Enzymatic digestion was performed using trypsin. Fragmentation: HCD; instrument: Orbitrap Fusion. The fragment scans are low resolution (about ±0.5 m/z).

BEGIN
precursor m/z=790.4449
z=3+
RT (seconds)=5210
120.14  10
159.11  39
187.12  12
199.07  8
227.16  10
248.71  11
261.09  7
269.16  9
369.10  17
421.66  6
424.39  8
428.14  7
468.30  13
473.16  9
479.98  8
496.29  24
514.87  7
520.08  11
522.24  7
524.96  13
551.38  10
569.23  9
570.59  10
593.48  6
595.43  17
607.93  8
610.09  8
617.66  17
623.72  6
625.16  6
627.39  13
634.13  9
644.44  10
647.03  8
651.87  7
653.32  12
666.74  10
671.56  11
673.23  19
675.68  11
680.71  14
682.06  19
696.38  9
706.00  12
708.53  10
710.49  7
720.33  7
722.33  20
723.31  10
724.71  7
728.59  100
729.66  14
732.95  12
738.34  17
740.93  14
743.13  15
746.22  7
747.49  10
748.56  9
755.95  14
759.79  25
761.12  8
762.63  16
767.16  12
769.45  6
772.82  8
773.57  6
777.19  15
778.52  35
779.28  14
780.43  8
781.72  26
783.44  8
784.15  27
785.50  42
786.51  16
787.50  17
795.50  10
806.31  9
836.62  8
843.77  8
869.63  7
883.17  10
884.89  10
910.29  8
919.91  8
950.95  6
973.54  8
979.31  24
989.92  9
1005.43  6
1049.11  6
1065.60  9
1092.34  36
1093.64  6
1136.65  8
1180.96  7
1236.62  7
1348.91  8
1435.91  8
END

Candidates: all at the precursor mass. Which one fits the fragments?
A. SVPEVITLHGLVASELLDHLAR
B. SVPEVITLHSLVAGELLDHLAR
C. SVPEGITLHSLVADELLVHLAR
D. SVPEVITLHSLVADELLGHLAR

Pick C, SVPEGITLHSLVADELLVHLAR.

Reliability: confident
Peak labels: y20³⁺ at 728.59 | a2 at 159.11 | y20²⁺ at 1092.34 | y4 at 496.29 | y18²⁺ at 979.31 | b12²⁺ at 617.66 | y5 at 595.43 | b2 at 187.12 | y18³⁺ or b13²⁺ at 653.32 | y4²⁺ at 248.71 | y6 at 708.53 | y9 at 1065.60 | y19³⁺ at 696.38 | y15²⁺ at 843.77 | y12 at 1348.91 | y10 at 1136.65 | y13 at 1435.91 | b14²⁺ at 710.49 | a8 at 769.45